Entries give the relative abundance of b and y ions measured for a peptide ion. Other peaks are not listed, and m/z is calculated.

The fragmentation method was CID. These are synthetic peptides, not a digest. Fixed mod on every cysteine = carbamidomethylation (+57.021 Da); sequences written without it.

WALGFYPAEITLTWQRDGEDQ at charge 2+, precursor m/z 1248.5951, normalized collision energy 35
- 563.19 <4> [y5+]
- 575.30 <6> [b5+]
- 719.30 <12> [y6+]
- 738.36 <26> [b6+]
- 831.39 <3> [y14++]
- 847.35 <12> [y7+]
- 879.92 <13> [y15++]
- 906.45 <3> [b8+]
- 961.45 <14> [y16++]
- 967.50 <2> [b16++]
- 1025.02 <7> [b17++]
- 1033.43 <34> [y8+]
- 1035.49 <12> [b9+]
- 1053.53 <2> [b18++]
- 1063.49 <10> [y18++]
- 1118.05 <12> [b19++]
- 1120.04 <28> [y19++]
- 1134.48 <54> [y9+]
- 1148.58 <12> [b10+]
- 1155.56 <2> [y20++]
- 1175.56 <33> [b20++]
- 1348.61 <39> [y11+]
- 1362.71 <8> [b12+]
- 1461.70 <18> [y12+]
- 1463.76 <8> [b13+]
- 1590.74 <10> [y13+]
- 1649.84 <2> [b14+]
- 1661.78 <4> [y14+]
- 1758.83 <100> [y15+]
- 1777.89 <3> [b15+]
- 1921.89 <19> [y16+]
- 1934.00 <5> [b16+]

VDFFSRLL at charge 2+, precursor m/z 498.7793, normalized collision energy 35
- 215.10 <38> [b2+]
- 245.19 <10> [y2+]
- 362.17 <33> [b3+]
- 376.69 <6> [b6++]
- 391.73 <60> [y6++]
- 401.29 <14> [y3+]
- 433.23 <25> [b7++]
- 449.25 <2> [y7++]
- 488.32 <79> [y4+]
- 509.24 <7> [b4+]
- 596.27 <3> [b5+]
- 635.39 <68> [y5+]
- 752.37 <20> [b6+]
- 782.46 <100> [y6+]
- 865.46 <27> [b7+]
- 897.48 <12> [y7+]

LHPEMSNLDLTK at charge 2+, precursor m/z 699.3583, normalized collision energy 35
- 251.15 <25> [b2+]
- 574.29 <8> [y10++]
- 642.82 <4> [y11++]
- 790.43 <1> [y7+]
- 921.47 <1> [y8+]
- 922.45 <1> [b8+]
- 1037.47 <2> [b9+]
- 1147.57 <100> [y10+]
- 1150.56 <1> [b10+]

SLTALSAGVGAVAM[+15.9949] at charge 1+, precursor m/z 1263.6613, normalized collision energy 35
- 407.20 <1> [y4+]
- 464.22 <3> [y5+]
- 486.29 <3> [b5+]
- 563.29 <8> [y6+]
- 573.32 <3> [b6+]
- 620.31 <36> [y7+]
- 644.36 <3> [b7+]
- 691.34 <20> [y8+]
- 701.38 <12> [b8+]
- 778.38 <31> [y9+]
- 800.45 <32> [b9+]
- 857.47 <25> [b10+]
- 891.46 <9> [y10+]
- 928.51 <63> [b11+]
- 962.50 <7> [y11+]
- 1027.58 <100> [b12+]
- 1063.55 <8> [y12+]
- 1098.62 <44> [b13+]
- 1176.63 <1> [y13+]